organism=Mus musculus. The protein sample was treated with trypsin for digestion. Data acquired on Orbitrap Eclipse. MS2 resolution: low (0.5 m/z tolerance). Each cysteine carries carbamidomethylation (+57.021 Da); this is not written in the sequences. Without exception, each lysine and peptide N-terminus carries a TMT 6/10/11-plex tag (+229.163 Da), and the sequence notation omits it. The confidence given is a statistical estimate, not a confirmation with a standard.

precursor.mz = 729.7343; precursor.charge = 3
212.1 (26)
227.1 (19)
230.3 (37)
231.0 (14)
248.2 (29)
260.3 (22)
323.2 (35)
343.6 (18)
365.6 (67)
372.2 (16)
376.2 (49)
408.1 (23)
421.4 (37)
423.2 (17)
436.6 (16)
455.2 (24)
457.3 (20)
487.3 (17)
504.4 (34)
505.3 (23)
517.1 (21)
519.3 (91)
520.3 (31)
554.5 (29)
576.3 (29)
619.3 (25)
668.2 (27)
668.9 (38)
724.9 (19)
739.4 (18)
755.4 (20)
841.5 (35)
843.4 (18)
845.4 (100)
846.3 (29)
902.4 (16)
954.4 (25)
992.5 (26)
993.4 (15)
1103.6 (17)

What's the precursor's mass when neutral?
2186.181 Da, where the mass equals 3 times (m/z − 1.00728).

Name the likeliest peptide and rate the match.
AAM(+15.99)PPQIIQFPEDQK 0.99

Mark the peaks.
376.2 [y1]; 504.4 [y2]; 619.3 [y3]; 845.4 [y5]; 423.2 [y5²⁺]; 992.5 [y6]; 372.2 [b2]; 519.3 [b3]; 260.3 [b3²⁺]; 841.5 [b6]; 421.4 [b6²⁺]; 954.4 [b7]; 487.3 [y2-NH3]; 520.3 [b3+i]; 846.3 [y5+i]; 993.4 [y6+i]

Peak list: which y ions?
y1, y2, y3, y5 and y6.